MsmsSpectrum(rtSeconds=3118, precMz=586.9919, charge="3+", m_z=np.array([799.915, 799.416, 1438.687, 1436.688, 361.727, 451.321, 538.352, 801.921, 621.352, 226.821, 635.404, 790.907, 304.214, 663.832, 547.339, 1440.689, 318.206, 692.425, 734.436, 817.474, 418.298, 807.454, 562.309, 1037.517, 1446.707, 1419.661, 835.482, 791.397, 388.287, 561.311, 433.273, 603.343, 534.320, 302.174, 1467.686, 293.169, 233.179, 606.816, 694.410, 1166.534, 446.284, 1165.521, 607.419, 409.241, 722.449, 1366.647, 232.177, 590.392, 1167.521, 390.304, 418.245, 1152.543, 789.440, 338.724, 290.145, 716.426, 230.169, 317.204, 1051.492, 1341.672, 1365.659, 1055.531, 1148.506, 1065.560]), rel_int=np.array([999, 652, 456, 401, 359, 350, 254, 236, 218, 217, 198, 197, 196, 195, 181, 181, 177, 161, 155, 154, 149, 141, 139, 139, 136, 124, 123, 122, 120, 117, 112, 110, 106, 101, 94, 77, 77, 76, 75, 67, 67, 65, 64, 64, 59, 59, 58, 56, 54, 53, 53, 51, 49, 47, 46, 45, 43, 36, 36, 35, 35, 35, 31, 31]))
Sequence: (+304.21)-LEFNNDN(+0.98)RK(+304.21) (very strong)
Modified residues: a TMTpro tag on the N-terminus, deamidation on N7 and a TMTpro tag on K9 | Monoisotopic mass: 1757.9557 Da | Error: -1.1 ppm | Matched intensity: 20% | Cleavages seen: 6 of 8 | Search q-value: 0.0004 | Measured neutral mass: 1757.954 Da
Peak identities: y1 +K(+304.21) (451.321); y2 +R (607.419); y2 2+ (304.214); y3 +N(+0.98) (722.449); y3 2+ (361.727); y6 +NND (1065.560); y7 2+ +F (606.816); y8 +E (1341.672); b1 +(+304.21)-L (418.298); b2 +E (547.339); b3 +F (694.410); b6 +NND (1037.517); b7 +N(+0.98) (1152.543); y2-NH3 (590.392); a1 (390.304)

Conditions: Enzyme: trypsin. Measurements were performed with Orbitrap Fusion Lumos as the instrument.